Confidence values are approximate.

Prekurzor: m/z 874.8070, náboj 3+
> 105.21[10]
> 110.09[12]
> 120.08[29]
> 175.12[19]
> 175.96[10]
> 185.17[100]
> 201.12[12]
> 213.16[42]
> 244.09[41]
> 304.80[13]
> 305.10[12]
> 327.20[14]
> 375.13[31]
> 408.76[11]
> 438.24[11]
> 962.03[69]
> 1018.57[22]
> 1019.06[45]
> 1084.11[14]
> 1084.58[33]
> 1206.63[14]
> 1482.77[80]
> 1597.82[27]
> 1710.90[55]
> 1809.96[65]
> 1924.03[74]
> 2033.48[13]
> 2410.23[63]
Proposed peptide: LVNEMILVLDFGSQYNQLITRR (highly likely, 90%)
Modified residues: none; Chemical formula: C117H192N32O34S; Theoretical neutral mass: 2621.3999 Da; Precursor error: -0.3 ppm; Intensity explained: 67%; Bond coverage: 9 of 21; Protein match: GMP synthase [glutamine-hydrolyzing] (guaA, P29727); Location: 4-25; Precursor neutral mass: 2621.399 Da; Order not fixed by the main ion series: L1-V2, E4-M5, F11-R21
Annotation:
120.08,imm F
175.12,y(1)
185.17,a(2)
213.16,b(2)
244.09,int(NE)
327.20,b(3)
962.03,y(16)++
1018.57,y(17)++
1482.77,y(12)
1597.82,y(13)
1710.90,y(14)
1809.96,y(15)
2410.23,y(20)

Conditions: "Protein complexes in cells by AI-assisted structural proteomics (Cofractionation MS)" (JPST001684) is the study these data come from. The biological source of the sample is Bacillus subtilis subsp. subtilis str. 168. Conditions of this sample: strain: 168. Proteolysis: trypsin. Instrument used: Q Exactive.